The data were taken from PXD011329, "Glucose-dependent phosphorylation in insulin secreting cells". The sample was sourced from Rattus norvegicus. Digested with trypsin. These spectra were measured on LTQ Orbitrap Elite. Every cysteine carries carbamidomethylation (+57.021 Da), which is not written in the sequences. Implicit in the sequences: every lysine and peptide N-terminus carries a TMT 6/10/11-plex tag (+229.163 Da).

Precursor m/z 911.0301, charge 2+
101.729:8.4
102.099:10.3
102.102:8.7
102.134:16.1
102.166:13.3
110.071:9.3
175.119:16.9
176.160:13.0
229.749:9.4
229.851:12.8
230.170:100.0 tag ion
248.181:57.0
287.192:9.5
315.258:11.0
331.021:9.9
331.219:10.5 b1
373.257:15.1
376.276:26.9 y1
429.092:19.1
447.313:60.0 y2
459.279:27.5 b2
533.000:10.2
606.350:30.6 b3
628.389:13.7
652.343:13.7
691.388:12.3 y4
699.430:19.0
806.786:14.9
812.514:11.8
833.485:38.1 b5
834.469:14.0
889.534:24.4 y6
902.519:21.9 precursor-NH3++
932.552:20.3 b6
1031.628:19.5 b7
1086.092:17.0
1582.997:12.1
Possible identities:
1) TQFLNVVVEDAK | 99%
Molecular formula: C77[13C]8H139N17[15N]2O24; Intensity explained: 52%; Bond coverage: 9 of 11; Neutral mass: 1820.046 Da; Order taken from the database: L4-N5, E9-D10